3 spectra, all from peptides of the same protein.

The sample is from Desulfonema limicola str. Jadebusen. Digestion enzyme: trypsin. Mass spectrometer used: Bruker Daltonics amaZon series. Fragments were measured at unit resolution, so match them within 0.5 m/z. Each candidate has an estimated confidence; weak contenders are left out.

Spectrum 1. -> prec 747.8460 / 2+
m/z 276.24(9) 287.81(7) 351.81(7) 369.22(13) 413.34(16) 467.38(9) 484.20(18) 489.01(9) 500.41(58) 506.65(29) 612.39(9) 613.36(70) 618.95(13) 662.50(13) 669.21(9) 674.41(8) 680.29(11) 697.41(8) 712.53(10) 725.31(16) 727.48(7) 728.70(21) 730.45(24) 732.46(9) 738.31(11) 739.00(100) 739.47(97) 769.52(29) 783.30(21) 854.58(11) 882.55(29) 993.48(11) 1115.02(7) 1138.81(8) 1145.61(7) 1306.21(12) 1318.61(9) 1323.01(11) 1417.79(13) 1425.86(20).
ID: (pyro)-QEQDELGVLSHTR
Certainty: 0.99
Close rivals: none
Assignments: y2 276.24, b3 369.22, y3 413.34, b4 484.20, y4 500.41, y9++ 506.65, y5 or b5 613.36, y11-H2O++ 618.95, y6 712.53, precursor-H2O++ 739.00, y7 769.52, b7 783.30, y8 882.55

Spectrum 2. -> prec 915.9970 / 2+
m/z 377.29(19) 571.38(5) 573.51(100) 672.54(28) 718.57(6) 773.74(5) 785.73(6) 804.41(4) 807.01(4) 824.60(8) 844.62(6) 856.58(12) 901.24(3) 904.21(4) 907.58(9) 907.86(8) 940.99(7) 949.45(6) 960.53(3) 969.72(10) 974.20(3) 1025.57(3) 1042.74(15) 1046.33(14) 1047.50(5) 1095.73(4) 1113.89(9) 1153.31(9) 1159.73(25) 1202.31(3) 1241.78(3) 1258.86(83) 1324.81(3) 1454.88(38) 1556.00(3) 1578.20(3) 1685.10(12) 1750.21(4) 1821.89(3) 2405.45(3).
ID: AITDGIFAQEIVPVVMK
Certainty: 0.99
Close rivals: none
Assignments: y3 377.29, b6 571.38, y5 573.51, y6 672.54, b7 718.57, y14++ 773.74, y7 785.73, y9-NH3 1025.57, y9 1042.74, b10 1046.33, b10 isotope 1047.50, y10-H2O 1095.73, y10 1113.89, b11 1159.73, b12-NH3 1241.78, b12 1258.86, b14 1454.88, b16 1685.10

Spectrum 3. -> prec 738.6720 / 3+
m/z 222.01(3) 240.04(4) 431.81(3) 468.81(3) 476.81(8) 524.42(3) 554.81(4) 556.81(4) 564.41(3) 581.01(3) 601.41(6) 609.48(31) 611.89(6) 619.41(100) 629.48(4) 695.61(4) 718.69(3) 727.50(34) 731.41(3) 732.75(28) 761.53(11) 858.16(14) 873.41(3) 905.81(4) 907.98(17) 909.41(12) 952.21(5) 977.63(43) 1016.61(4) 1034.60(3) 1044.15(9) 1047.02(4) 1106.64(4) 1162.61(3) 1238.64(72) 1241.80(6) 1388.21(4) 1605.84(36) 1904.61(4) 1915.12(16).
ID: KGDVVFDTDERPMDTTMEK
Certainty: 0.99
Close rivals: none
Assignments: b8++ 431.81, y8++ 476.81, y9++ 554.81, y5 609.48, y10++ 619.41, b6-NH3 629.48, y12++ 727.50, precursor-H2O+++ 732.75, b7 761.53, y14++ 858.16, y15++ 907.98, b9 977.63, b10 1106.64, b14 1605.84

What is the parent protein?
Acetyl-CoA acetyltransferase (dnl_51930, A0A975BCR7).

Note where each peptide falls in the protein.
QEQDELGVLSHTR (211-223), AITDGIFAQEIVPVVMK (227-243), KGDVVFDTDERPMDTTMEK (246-264).

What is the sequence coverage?
49 of its 429 residues (11%).